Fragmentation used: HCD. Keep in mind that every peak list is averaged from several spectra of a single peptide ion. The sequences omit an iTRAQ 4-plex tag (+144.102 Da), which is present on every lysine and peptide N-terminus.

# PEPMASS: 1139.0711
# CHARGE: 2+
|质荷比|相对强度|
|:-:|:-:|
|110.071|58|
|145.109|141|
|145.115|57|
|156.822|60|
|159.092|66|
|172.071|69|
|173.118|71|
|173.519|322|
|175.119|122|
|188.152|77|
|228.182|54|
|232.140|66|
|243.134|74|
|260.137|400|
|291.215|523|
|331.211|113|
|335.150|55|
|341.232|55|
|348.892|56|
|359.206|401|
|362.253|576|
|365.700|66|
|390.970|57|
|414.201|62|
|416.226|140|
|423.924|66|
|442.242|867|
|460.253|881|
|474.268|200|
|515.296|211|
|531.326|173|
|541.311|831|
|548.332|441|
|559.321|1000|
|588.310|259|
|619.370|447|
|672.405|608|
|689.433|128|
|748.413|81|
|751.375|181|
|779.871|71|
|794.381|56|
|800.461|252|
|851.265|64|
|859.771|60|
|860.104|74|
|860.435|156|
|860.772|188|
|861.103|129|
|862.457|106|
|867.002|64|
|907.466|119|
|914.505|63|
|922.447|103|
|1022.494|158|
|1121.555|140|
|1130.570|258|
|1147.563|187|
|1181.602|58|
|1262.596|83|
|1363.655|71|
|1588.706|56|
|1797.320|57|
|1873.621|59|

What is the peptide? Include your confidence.
DVTVLQNTDGNNNEAWAK
Confidence: 99%
Other possibilities: none close

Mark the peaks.
145.109	whole tag
159.092	imm W
172.071	int(GN)
232.140	a(1)
260.137	b(1)
291.215	y(1)
331.211	a(2)
359.206	b(2)
362.253	y(2)
442.242	b(3)-H2O
460.253	b(3)
531.326	a(4)
541.311	b(4)-H2O
548.332	y(3)
559.321	b(4)
619.370	y(4)
672.405	b(5)
748.413	y(5)
800.461	b(6)
862.457	y(6)
914.505	b(7)
1147.563	y(9)
1262.596	y(10)
1588.706	y(13)-NH3

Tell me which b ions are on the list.
b1, b2, b3, b4, b5, b6 and b7.

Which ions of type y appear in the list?
y1, y2, y3, y4, y5, y6, y9 and y10.

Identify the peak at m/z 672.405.
Assignment for m/z 672.405: b(5), i.e. the first 5 residues (DVTVL), charge 1+.